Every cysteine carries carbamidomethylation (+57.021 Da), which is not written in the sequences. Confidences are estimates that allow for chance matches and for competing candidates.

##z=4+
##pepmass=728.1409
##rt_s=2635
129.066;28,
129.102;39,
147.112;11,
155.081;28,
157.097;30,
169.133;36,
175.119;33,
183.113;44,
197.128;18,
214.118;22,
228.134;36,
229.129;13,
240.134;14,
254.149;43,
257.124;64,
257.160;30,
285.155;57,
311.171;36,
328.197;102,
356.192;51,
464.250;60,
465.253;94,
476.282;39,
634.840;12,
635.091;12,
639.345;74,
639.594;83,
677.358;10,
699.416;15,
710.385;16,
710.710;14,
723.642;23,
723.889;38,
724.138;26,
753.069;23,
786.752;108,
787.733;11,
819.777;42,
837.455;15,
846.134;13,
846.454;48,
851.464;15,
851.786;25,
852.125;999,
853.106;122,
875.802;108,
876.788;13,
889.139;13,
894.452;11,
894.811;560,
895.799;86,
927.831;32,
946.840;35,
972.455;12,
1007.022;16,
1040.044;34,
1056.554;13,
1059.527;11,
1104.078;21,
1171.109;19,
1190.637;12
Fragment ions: y1 +R = 175.119 | y4 +STL = 476.282 | y9 = 1059.527 | y17(3+) = 677.358 | y18(3+) +V = 710.385 | y19(3+) +Q = 753.069 | y20(3+) +T = 786.752 | y21(3+) +V = 819.777 | y22(3+) +P = 852.125 | y23(3+) +A = 875.802 | y24(3+) +G = 894.811 | y25(3+) +V = 927.831 | y26(3+) +G = 946.840 | b2 +AG = 129.066 | b3 +V = 228.134 | b4 +G = 285.155 | b5 +A = 356.192 | y17-17(2+) = 1007.022 | y18-17(2+) = 1056.554 | y20-17(2+) = 1171.109 | a4 = 257.160 | a5 = 328.197 | p-18(4+) = 723.642 | p-17(4+) = 723.889 | int. GV-28 = 129.102 | int. GV = 157.097 | int. PV-28 = 169.133 | int. PV = 197.128 | int. GVG = 214.118 | p-17(4+) M+1 = 724.138
Assignment: AGVGAPVTQVTLQSTQRRPELEDSTLR
Confidence: near certain
Mods: none
Mass error: -0.7 ppm
Matched intensity: 71%
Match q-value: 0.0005
Protein: Plectin (Plec, Q9QXS1)
Protein positions: 642-668
Organism: Mus musculus
Measured neutral mass: 2908.534 Da
Stretches of unproven order: T11-R18, P19-D23, S24-L26

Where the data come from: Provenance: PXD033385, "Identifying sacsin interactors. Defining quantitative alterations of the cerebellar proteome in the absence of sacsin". Species in the dataset: Homo sapiens and Mus musculus. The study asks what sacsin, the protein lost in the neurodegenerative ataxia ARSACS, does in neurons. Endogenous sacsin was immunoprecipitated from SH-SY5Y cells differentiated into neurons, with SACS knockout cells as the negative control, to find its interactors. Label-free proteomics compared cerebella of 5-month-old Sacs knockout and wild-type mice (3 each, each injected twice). Sample conditions: strain: C57BL/6; material: cerebellum; genotype: wild type; extract: whole tissue lysate (8 M urea); method: Orbitrap Exploris 480. The proteins had been digested by trypsin. Ion dissociation was performed by HCD.